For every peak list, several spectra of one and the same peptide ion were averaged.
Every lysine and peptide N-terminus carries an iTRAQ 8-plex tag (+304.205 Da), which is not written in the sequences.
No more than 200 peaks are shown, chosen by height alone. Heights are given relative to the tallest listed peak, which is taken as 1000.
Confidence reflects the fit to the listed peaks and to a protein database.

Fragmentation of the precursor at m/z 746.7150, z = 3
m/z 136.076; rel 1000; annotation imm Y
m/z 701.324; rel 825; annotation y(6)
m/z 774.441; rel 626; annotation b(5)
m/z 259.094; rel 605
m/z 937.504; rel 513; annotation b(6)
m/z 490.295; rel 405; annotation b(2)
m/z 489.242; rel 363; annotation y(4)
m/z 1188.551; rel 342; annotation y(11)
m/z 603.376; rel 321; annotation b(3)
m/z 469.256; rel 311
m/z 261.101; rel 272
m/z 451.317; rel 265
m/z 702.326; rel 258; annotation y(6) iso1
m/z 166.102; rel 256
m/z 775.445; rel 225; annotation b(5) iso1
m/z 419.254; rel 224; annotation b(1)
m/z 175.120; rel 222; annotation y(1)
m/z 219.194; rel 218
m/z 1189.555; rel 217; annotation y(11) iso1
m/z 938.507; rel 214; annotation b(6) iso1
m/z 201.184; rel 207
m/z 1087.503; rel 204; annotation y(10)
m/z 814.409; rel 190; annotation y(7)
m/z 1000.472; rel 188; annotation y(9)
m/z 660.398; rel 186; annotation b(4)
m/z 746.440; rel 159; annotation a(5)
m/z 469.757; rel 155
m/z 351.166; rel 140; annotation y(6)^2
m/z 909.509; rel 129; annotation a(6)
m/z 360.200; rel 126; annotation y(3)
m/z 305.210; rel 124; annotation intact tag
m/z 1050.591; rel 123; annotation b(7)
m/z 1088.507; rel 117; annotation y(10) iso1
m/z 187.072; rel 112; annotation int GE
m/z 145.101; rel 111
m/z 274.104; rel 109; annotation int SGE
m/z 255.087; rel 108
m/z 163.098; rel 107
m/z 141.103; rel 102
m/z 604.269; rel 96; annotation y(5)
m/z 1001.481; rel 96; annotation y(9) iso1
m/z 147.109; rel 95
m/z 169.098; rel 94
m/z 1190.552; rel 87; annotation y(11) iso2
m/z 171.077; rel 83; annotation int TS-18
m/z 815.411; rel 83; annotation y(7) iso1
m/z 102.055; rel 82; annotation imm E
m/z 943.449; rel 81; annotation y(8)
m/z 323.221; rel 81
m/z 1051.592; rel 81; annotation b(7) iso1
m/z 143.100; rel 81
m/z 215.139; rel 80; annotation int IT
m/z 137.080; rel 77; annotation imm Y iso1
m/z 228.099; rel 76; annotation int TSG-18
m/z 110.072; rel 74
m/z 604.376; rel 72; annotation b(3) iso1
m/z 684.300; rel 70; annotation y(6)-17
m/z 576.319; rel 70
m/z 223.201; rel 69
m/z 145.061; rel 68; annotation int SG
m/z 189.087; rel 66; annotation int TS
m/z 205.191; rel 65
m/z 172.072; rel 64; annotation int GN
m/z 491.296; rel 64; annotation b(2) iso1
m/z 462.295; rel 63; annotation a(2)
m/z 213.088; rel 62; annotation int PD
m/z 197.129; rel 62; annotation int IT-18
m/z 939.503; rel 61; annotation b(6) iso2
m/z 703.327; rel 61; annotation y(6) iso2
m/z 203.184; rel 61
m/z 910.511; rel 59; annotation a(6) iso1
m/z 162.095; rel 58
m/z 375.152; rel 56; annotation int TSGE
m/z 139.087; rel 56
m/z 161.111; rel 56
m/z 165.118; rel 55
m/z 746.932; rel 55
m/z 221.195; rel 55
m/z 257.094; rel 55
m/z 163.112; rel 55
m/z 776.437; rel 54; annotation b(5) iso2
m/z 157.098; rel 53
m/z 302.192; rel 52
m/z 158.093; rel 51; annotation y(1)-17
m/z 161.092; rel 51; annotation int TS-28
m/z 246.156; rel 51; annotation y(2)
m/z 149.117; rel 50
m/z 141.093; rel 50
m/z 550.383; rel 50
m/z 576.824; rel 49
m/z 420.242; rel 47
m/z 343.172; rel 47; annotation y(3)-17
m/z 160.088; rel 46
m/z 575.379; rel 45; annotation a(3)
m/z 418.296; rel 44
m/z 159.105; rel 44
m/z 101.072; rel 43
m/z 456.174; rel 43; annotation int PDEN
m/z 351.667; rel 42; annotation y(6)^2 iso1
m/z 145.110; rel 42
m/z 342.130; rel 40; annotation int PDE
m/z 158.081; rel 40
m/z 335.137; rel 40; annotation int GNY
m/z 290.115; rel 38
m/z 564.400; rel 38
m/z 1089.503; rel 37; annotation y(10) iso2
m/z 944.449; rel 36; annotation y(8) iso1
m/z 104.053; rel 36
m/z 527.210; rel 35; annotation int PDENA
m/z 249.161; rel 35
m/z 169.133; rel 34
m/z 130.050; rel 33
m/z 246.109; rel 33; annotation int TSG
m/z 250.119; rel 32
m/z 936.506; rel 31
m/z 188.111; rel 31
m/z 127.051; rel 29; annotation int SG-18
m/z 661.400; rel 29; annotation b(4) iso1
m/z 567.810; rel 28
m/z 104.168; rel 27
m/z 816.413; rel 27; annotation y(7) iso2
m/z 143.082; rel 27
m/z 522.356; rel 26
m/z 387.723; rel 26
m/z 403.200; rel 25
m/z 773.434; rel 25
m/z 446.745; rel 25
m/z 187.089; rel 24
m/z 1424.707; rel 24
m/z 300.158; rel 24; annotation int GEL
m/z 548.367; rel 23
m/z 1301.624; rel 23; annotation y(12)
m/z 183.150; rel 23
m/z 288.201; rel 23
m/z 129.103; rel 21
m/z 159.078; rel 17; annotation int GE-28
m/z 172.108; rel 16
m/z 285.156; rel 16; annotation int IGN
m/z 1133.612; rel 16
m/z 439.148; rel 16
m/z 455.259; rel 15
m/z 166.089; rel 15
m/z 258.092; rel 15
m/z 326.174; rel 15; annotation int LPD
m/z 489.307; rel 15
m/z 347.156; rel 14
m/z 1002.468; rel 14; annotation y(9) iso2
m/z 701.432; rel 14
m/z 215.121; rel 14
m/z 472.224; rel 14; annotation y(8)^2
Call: NAIGNYITSGELPDENAR
Certainty: 99%
Modifications: only the fixed ones
Elemental formula: C88[13C]7H152N27[15N]O34
Calculated monoisotopic mass: 2237.1231 Da
Cleavages seen: 17 of 17

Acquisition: Origin (species): Escherichia coli. Peptide fragmentation: HCD.